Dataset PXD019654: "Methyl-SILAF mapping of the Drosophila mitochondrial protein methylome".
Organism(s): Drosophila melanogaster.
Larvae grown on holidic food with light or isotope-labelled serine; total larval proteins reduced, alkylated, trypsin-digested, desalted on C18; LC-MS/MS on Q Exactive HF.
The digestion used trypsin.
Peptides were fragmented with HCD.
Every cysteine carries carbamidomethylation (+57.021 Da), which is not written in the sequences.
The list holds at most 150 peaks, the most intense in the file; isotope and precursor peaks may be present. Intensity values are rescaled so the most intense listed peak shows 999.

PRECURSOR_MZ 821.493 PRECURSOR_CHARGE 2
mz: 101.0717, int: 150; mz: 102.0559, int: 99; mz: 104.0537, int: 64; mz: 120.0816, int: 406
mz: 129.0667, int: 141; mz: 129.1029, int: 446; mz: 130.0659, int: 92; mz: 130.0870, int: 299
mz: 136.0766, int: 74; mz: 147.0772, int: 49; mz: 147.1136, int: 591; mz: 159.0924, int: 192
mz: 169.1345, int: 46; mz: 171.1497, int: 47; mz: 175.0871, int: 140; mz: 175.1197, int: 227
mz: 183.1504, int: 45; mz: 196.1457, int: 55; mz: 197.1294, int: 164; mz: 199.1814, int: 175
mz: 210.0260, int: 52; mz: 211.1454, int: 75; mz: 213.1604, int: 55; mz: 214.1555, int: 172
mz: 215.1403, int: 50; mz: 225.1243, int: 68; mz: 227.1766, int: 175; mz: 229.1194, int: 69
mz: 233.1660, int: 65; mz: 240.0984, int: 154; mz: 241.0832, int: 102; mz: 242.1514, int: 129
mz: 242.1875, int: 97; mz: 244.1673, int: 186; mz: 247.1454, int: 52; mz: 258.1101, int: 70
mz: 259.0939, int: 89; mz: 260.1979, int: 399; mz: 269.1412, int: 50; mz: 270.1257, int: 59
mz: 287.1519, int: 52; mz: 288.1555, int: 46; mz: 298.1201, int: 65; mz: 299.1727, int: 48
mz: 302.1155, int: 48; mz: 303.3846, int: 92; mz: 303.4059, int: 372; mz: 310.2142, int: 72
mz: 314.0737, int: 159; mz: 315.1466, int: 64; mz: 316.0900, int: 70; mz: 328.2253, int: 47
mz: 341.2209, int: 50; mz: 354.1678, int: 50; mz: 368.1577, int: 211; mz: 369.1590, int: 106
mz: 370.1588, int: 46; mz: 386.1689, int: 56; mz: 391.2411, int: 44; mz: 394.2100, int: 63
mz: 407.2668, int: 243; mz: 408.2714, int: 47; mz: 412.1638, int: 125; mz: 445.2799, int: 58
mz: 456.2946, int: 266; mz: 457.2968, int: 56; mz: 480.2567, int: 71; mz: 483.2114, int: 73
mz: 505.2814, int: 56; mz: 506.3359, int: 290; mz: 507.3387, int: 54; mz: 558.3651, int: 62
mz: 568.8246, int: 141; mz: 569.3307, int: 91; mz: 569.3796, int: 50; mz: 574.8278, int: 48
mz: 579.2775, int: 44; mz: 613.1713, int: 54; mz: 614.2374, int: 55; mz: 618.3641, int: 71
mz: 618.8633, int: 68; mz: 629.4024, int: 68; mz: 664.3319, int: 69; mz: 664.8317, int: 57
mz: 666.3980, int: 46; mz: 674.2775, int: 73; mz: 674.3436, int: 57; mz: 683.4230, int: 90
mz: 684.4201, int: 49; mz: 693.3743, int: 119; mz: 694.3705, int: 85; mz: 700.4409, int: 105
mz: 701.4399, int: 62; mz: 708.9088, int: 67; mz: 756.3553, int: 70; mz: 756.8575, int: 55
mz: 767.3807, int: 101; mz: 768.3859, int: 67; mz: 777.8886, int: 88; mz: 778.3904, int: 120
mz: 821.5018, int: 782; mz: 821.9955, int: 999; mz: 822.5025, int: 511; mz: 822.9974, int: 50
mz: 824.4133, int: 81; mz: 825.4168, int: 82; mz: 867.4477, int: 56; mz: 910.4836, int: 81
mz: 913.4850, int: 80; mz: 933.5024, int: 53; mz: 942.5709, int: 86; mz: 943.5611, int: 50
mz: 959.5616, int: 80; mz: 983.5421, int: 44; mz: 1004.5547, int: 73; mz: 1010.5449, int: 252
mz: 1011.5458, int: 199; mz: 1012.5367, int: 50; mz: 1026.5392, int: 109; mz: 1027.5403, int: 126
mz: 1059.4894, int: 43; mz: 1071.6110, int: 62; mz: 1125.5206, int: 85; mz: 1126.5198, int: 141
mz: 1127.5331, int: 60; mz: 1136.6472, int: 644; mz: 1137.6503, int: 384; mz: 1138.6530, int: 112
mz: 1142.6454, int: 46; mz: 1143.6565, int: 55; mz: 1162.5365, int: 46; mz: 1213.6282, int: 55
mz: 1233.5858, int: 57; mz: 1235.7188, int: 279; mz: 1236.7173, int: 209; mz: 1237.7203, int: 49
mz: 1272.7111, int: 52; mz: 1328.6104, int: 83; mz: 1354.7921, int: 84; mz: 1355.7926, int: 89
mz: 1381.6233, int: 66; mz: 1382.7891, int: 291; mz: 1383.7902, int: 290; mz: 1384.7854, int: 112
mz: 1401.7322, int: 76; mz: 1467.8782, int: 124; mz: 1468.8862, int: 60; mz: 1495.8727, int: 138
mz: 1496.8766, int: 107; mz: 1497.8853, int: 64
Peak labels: 147.1136: y1 | 260.1979: y2 | 407.2668: y3 | 506.3359: y4 | 959.5616: y8 | 227.1766: b2 | 328.2253: b3 | 683.4230: b6 | 1136.6472: b10 | 568.8246: b10++ | 1235.7188: b11 | 618.3641: b11++ | 1382.7891: b12 | 1495.8727: b13 | 129.1029: y1-H2O | 130.0870: y1-NH3 | 242.1875: y2-H2O | 310.2142: b3-H2O | 666.3980: b6-NH3 | 199.1814: a2 | 1354.7921: a12 | 1467.8782: a13 | 101.0717: Imm-Q | 120.0816: Imm-F | 408.2714: y3 13C | 507.3387: y4 13C | 569.3307: b10++ 13C | 618.8633: b11++ 13C | 684.4201: b6 13C | 1137.6503: b10 13C | 1138.6530: b10 13C2 | 1236.7173: b11 13C | 1237.7203: b11 13C2 | 1355.7926: a12 13C | 1383.7902: b12 13C | 1384.7854: b12 13C2 | 1468.8862: a13 13C | 1496.8766: b13 13C | 1497.8853: b13 13C2
Candidate: LLTQARPQLDVFLK
Match probability: 90%
Modified residues: none
Matched intensity: 38%
Bond coverage: 7 of 13
Taxon: Drosophila melanogaster
Neutral mass: 1640.971 Da
Order not shown by the fragments: Q4-R6, P7-D10